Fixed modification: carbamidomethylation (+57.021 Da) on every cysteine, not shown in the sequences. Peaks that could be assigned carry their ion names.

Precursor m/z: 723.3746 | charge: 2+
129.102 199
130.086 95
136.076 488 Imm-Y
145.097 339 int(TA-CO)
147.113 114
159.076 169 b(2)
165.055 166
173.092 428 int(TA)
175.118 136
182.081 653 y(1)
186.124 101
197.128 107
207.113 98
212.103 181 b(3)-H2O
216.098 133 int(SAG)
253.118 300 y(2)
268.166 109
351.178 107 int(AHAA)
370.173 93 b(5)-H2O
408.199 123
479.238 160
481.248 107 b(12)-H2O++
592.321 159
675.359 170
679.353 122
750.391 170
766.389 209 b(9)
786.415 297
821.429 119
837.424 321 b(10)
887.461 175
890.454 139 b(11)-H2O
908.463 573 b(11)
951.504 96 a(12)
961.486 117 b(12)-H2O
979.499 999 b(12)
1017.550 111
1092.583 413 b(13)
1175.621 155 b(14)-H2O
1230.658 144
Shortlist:
#1 ASAGTLGAHAAAITAY: 99%
Modified residues: none
Elemental formula: C63H100N18O21
Precursor mass error: +2.5 ppm
Intensity explained: 68%
Bonds covered: 8 of 15
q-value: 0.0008
Protein match: Complement C4-B-like (LOC113927201, A0A6J2DQU4)
Position in protein: 1181-1196
Organism: Zalophus californianus
Cleavage: one end was not made by the enzyme
Residues the ladder does not order: A1-S2, A3-H9

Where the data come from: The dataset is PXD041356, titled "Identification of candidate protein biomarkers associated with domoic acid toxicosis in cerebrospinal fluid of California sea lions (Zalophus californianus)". Source organism: Zalophus californianus. Post-mortem CSF (100 µg protein) lysed in SDS/TEAB, reduced with DTT, alkylated with chloroacetamide, S-Trap trypsin digestion, C18 cleanup; nano-LC C18 65 min gradient on Orbitrap Fusion Lumos, positive mode, DDA with HCD. Conditions of this sample: material: cerebrospinal fluid; setting: stranded animals in rehabilitation, collected post-mortem. Digested with trypsin. Note that the instrument was Orbitrap Fusion Lumos.